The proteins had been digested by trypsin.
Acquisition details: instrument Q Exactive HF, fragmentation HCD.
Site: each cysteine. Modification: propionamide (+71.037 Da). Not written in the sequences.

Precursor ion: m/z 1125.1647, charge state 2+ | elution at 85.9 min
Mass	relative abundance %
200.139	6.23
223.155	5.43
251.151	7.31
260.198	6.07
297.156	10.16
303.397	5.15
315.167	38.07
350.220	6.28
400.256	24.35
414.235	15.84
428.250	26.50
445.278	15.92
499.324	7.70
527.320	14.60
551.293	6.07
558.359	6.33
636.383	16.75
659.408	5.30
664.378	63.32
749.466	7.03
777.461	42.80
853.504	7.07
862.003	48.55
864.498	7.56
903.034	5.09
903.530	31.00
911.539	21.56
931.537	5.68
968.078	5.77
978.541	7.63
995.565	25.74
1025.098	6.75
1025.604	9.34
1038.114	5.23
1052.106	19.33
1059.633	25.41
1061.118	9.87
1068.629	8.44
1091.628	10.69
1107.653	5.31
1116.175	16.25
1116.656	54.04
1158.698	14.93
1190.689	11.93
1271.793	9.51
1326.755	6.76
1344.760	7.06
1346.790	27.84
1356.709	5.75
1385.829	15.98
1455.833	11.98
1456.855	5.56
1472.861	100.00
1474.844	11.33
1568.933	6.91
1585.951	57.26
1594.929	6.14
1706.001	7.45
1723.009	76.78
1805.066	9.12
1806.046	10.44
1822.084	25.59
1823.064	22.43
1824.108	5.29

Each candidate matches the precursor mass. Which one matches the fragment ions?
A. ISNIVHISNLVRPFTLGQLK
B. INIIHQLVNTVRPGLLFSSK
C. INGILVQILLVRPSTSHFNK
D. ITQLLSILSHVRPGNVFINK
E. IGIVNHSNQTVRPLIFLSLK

Answer A: ISNIVHISNLVRPFTLGQLK. Matched fragment ions of the b and y series: 33 for A, 2 for B, 2 for C, 2 for D and 4 for E.

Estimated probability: 0.99
Peak identities: 223.155 HI-CO internal; 251.151 HI internal; 260.198 y2+; 297.156 b3-H2O+; 315.167 b3+; 350.220 IVH internal; 400.256 a4+; 414.235 SNIV internal; 428.250 b4+; 445.278 y4+; 499.324 a5+; 527.320 b5+; 558.359 y5+; 636.383 a6+; 659.408 y6+; 664.378 b6+; 749.466 a7+; 777.461 b7+; 853.504 y15-NH3++; 862.003 y15++; 864.498 b8+; 903.034 b16++; 903.530 y8+; 911.539 y16++; 931.537 b17++; 968.078 y17++; 978.541 b9+; 995.565 b18++; 1025.098 y18++; 1025.604 y18++ M+1; 1052.106 b19++; 1059.633 y9+; 1068.629 y19++; 1091.628 b10+; 1116.656 prec-NH3++; 1158.698 y10+; 1190.689 b11+; 1271.793 y11+; 1346.790 b12+; 1385.829 y12+; 1455.833 y13-NH3+; 1472.861 y13+; 1568.933 y14-NH3+; 1585.951 y14+; 1723.009 y15+; 1805.066 b16+; 1822.084 y16+